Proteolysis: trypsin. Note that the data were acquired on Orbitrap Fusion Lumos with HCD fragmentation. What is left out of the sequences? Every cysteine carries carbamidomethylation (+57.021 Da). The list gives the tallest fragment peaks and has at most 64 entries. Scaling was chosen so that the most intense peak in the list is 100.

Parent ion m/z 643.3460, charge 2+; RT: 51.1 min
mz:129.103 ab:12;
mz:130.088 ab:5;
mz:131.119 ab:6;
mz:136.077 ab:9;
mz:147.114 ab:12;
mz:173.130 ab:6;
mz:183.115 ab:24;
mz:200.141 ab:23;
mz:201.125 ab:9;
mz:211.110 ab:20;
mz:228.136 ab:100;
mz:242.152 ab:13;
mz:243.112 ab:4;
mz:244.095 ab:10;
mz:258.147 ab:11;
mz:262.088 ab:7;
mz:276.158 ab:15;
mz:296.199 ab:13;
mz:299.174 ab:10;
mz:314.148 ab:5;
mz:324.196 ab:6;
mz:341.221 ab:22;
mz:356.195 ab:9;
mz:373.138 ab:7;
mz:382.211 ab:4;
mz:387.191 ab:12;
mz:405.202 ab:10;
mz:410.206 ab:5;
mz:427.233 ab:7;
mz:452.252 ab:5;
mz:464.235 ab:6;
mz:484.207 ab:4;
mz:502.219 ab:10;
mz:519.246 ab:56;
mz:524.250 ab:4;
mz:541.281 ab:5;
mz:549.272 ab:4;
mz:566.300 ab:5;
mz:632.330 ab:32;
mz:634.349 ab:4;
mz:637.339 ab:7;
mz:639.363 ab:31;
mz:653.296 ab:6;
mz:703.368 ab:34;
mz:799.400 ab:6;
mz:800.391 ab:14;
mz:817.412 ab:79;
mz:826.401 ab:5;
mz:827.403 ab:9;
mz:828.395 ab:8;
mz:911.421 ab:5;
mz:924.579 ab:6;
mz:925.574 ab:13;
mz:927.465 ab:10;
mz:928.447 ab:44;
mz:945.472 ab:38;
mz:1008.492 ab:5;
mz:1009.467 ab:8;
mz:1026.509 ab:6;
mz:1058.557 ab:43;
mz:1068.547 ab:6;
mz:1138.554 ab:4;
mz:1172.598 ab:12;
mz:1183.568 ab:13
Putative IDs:
* LNLQNAINEEK, probability 99%
Modifications: none
Elemental formula: C54H92N16O20
Theoretical neutral mass: 1284.6674 Da
Explained intensity: 76%
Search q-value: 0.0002
Measured neutral mass: 1284.677 Da
Order taken from the database: none
What each peak is:
mz:129.103 ab:12 = y1-H2O;
mz:130.088 ab:5 = y1-NH3;
mz:131.119 ab:6 = unassigned;
mz:136.077 ab:9 = unassigned;
mz:147.114 ab:12 = y1;
mz:173.130 ab:6 = unassigned;
mz:183.115 ab:24 = unassigned;
mz:200.141 ab:23 = a2;
mz:201.125 ab:9 = unassigned;
mz:211.110 ab:20 = b2-NH3;
mz:228.136 ab:100 = b2;
mz:242.152 ab:13 = LQ internal;
mz:243.112 ab:4 = QN internal;
mz:244.095 ab:10 = NE internal;
mz:258.147 ab:11 = y2-H2O;
mz:262.088 ab:7 = unassigned;
mz:276.158 ab:15 = y2;
mz:296.199 ab:13 = unassigned;
mz:299.174 ab:10 = NAI internal;
mz:314.148 ab:5 = QNA internal;
mz:324.196 ab:6 = b3-NH3;
mz:341.221 ab:22 = b3;
mz:356.195 ab:9 = NLQ internal;
mz:373.138 ab:7 = NEE internal;
mz:382.211 ab:4 = unassigned;
mz:387.191 ab:12 = y3-H2O;
mz:405.202 ab:10 = y3;
mz:410.206 ab:5 = unassigned;
mz:427.233 ab:7 = LQNA internal;
mz:452.252 ab:5 = b4-NH3;
mz:464.235 ab:6 = y8-H2O^2;
mz:484.207 ab:4 = unassigned;
mz:502.219 ab:10 = y4-NH3;
mz:519.246 ab:56 = y4;
mz:524.250 ab:4 = unassigned;
mz:541.281 ab:5 = unassigned;
mz:549.272 ab:4 = unassigned;
mz:566.300 ab:5 = b5-NH3;
mz:632.330 ab:32 = y5;
mz:634.349 ab:4 = unassigned;
mz:637.339 ab:7 = b6-NH3;
mz:639.363 ab:31 = unassigned;
mz:653.296 ab:6 = unassigned;
mz:703.368 ab:34 = y6;
mz:799.400 ab:6 = y7-H2O;
mz:800.391 ab:14 = y7-NH3;
mz:817.412 ab:79 = y7;
mz:826.401 ab:5 = unassigned;
mz:827.403 ab:9 = unassigned;
mz:828.395 ab:8 = unassigned;
mz:911.421 ab:5 = unassigned;
mz:924.579 ab:6 = unassigned;
mz:925.574 ab:13 = unassigned;
mz:927.465 ab:10 = y8-H2O;
mz:928.447 ab:44 = y8-NH3;
mz:945.472 ab:38 = y8;
mz:1008.492 ab:5 = unassigned;
mz:1009.467 ab:8 = unassigned;
mz:1026.509 ab:6 = unassigned;
mz:1058.557 ab:43 = y9;
mz:1068.547 ab:6 = unassigned;
mz:1138.554 ab:4 = unassigned;
mz:1172.598 ab:12 = y10;
mz:1183.568 ab:13 = unassigned